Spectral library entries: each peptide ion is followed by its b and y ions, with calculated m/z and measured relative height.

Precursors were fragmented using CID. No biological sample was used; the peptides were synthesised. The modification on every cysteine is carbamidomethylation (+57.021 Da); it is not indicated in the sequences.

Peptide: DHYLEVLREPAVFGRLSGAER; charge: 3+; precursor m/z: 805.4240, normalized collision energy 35
253.093=84[b2+]  260.130=1[y5++]  304.162=8[y2+]  375.199=3[y3+]  379.179=3[b6++]  416.156=110[b3+]  423.233=6[y8++]  432.220=10[y4+]
435.721=1[b7++]  496.767=16[y9++]  513.772=9[b8++]  519.252=28[y5+]  529.241=35[b4+]  546.301=13[y10++]  578.293=13[b9++]  581.820=8[y11++]
626.820=14[b10++]  630.346=1000[y12++]  632.336=110[y6+]  658.283=54[b5+]  662.338=33[b11++]  694.868=80[y13++]  711.872=40[b12++]  757.352=65[b6+]
772.918=30[y14++]  785.407=95[b13++]  788.437=112[y7+]  829.460=17[y15++]  845.459=7[y8+]  870.436=157[b7+]  878.995=91[y16++]  891.968=62[b15++]
943.516=18[y17++]  948.510=24[b16++]  992.026=271[b17++]  992.527=92[y9+]  1000.058=43[y18++]  1020.537=16[b18++]  1026.537=28[b8+]  1056.055=59[b19++]
1081.589=45[y19++]  1091.596=7[y10+]  1120.577=489[b20++]  1155.579=194[b9+]  1162.633=2[y11+]  1252.632=5[b10+]  1259.686=6[y12+]  1323.669=9[b11+]
1388.728=2[y13+]  1422.738=9[b12+]  1569.806=3[b13+]  1626.828=2[b14+]

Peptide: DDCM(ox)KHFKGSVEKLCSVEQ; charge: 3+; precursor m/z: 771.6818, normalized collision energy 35
231.061=12[b2+]  276.119=44[y2+]  375.187=6[y3+]  391.092=19[b3+]  402.144=2[b6++]  432.218=8[y7++]  462.219=34[y4+]  475.678=15[b7++]
538.127=33[b4+]  539.726=104[b8++]  546.274=20[y9++]  568.237=33[b9++]  611.753=29[b10++]  618.300=37[y11++]  622.250=44[y5+]  661.287=105[b11++]
666.222=44[b5+]  682.348=88[y12++]  725.808=76[b12++]  735.334=83[y6+]  755.882=148[y13++]  789.856=46[b13++]  803.281=12[b6+]  824.412=146[y14++]
846.398=128[b14++]  863.429=52[y7+]  888.459=47[y15++]  926.413=125[b15++]  950.349=65[b7+]  961.977=60[y16++]  969.929=125[b16++]  992.472=89[y8+]
1019.463=577[b17++]  1041.992=21[y17++]  1078.444=18[b8+]  1083.984=1000[b18++]  1091.540=34[y9+]  1099.506=7[y18++]  1135.466=6[b9+]  1178.572=15[y10+]
1222.498=6[b10+]  1235.594=91[y11+]  1321.566=3[b11+]  1363.689=4[y12+]  1450.609=10[b12+]  1510.757=1[y13+]  1578.704=2[b13+]  1691.788=1[b14+]

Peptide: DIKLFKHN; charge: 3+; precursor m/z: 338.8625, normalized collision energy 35
133.061=50[y1+]  135.563=1[y2++]  179.110=2[b3++]  229.118=38[b2+]  235.652=4[b4++]  270.120=61[y2+]  273.145=34[y4++]  309.186=93[b5++]
329.687=63[y5++]  357.213=8[b3+]  373.234=3[b6++]  393.735=1000[y6++]  398.215=41[y3+]  441.763=41[b7++]  450.277=95[y7++]  470.297=21[b4+]
545.283=39[y4+]  617.366=5[b5+]  658.367=39[y5+]  745.461=3[b6+]  786.462=1[y6+]

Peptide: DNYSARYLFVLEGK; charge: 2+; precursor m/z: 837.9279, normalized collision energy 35
333.177=142[y3+]  393.140=49[b3+]  403.245=48[y7++]  446.261=259[y4+]  480.173=48[b4+]  492.233=71[b8++]  545.329=172[y5+]  551.210=78[b5+]
562.827=56[y9++]  565.767=112[b9++]  598.345=91[y10++]  615.301=128[b10++]  692.398=284[y6+]  707.311=206[b6+]  723.393=193[y12++]  736.364=146[b12++]
764.875=211[b13++]  780.414=1000[y13++]  870.374=45[b7+]  968.545=121[y8+]  983.458=244[b8+]  1124.646=40[y9+]  1130.526=307[b9+]  1195.683=65[y10+]
1229.595=496[b10+]  1282.715=36[y11+]  1342.679=295[b11+]  1445.779=16[y12+]  1471.722=369[b12+]  1528.743=169[b13+]

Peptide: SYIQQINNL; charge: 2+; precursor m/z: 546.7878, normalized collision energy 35
246.145=111[y2+]  251.103=139[b2+]  360.188=775[y3+]  364.187=247[b3+]  473.272=450[y4+]  492.245=349[b4+]  601.330=396[y5+]  620.304=325[b5+]
729.389=271[y6+]  733.388=1000[b6+]  842.473=39[y7+]  847.431=269[b7+]  961.474=429[b8+]